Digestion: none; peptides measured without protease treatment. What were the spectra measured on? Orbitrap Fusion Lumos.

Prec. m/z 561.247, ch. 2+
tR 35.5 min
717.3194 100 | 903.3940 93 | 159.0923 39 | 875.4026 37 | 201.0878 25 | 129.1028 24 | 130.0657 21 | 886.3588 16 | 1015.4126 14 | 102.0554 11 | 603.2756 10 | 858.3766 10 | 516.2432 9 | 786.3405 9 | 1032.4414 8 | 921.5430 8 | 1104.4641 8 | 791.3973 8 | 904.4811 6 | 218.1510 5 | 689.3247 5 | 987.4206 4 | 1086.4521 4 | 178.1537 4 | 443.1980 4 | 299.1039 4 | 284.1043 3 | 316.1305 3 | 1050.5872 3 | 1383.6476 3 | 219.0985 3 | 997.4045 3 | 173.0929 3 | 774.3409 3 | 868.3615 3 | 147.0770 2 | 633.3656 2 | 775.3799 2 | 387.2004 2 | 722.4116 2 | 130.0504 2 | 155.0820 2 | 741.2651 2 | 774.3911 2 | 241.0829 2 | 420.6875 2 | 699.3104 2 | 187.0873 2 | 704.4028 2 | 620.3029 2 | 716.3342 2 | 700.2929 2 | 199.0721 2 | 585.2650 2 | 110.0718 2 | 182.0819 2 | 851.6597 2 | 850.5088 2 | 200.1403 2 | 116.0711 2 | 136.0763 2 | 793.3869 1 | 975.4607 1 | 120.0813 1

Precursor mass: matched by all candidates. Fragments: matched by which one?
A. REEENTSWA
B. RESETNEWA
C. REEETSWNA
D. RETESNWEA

(D)
The b and y ion matches total 1 for A, 3 for B, 1 for C and 7 for D.

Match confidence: almost certain
Annotated peaks: 102.0554 is immonium E, 159.0923 is immonium W, 201.0878 is y2-H2O, 219.0985 is y2, 316.1305 is internal WE, 387.2004 is b3, 443.1980 is b7-H2O++, 516.2432 is b4, 585.2650 is b5-H2O, 603.2756 is b5, 689.3247 is a6, 699.3104 is b6-H2O, 700.2929 is b6-NH3, 717.3194 is b6, 875.4026 is a7, 903.3940 is b7, 1015.4126 is b8-NH3, 1032.4414 is b8